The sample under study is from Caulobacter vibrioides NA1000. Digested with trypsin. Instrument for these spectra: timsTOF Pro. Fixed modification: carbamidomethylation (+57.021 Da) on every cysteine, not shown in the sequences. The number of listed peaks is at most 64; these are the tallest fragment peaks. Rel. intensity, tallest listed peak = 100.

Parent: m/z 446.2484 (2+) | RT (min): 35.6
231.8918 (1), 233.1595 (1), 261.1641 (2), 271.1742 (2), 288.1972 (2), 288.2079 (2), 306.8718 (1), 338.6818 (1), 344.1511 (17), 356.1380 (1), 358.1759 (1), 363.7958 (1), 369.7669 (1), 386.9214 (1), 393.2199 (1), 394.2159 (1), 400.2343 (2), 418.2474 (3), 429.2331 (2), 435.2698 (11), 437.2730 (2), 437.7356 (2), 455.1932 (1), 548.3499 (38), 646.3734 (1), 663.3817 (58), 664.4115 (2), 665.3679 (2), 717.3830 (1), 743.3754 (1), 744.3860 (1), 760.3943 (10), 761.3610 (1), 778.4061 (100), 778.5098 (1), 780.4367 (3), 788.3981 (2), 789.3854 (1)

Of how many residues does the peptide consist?
7 residues long.

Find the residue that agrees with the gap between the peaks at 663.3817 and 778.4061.
Peak-to-peak difference 115.0244; matches aspartate (D), residue mass 115.0269.

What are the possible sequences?
IDDLFLR
Posterior probability: 0.99

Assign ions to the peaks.
778.4061,y6
663.3817,y5
548.3499,y4
344.1511,b3
435.2698,y3
760.3943,y6-H2O
418.2474,y3-NH3
271.1742,y2-NH3
437.7356,prec-NH3^2
288.2079,y2
717.3830,b6

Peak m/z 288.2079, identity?
mz=288.2079; ion=y2; description=the last 2 residues (LR), charge 1+

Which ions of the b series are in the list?
b3 and b6.

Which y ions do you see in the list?
y2, y3, y4, y5 and y6.

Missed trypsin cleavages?
Zero missed sites.